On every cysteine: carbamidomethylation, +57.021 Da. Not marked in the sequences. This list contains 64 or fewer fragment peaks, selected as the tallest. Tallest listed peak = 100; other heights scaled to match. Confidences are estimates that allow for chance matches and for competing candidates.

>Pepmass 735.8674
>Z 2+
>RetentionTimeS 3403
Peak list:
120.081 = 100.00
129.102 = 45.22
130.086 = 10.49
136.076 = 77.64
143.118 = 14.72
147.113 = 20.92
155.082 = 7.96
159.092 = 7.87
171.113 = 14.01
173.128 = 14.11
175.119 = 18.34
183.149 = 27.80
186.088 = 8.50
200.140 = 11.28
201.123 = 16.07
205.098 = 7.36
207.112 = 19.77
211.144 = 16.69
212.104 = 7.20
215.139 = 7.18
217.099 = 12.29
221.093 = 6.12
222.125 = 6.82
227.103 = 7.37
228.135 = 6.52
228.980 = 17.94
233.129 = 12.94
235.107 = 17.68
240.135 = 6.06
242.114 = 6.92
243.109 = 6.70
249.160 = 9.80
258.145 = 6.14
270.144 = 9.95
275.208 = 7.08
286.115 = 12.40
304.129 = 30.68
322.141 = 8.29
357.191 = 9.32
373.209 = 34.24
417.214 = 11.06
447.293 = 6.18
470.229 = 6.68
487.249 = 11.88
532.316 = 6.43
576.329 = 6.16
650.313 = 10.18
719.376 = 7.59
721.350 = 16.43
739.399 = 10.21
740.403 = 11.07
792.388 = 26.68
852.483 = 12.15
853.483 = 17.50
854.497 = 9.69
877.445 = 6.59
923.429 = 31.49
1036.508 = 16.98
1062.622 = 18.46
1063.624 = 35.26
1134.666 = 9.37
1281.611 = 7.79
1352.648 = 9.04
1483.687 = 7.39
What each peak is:
ion	m/z
imm(F)	120.081
imm(Y)	136.076
y1-H2O	129.102
y3	373.209
y8	923.429
b3-H2O	304.129
y7	792.388
y1	147.113
a2	207.112
b2	235.107
y9	1036.508
y6	721.350
SL internal	201.123
SL-CO internal	173.128
b2-H2O	217.099
y4	487.249
b4-H2O	417.214
y1-NH3	130.086
y5	650.313
b3	322.141
PE internal	227.103
NP internal	212.104
y4-NH3	470.229
y2-H2O	258.145
Match: FSSLLMAAYNPEK [99%]
Modified residues: none
Elemental formula: C67H103N15O20S
Precursor error: -1.5 ppm
Explained intensity: 56%
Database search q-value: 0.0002
Precursor neutral mass: 1469.720 Da
Residues whose order the peaks leave open: F1-S2, P11-E12
Probable co-eluting peptide: FGQGYISGPYAPILYETAKK (3+), giving b2 205.098, y2 275.208, y4 447.293, y6 739.399, y7 852.483, y9 1062.622

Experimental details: Recorded for this sample: organism: Metallosphaera javensis; material: whole cells; treatment: none (host monoculture). Enzymatic digestion was performed using trypsin. How were the spectra acquired? On Orbitrap Exploris 480, using HCD.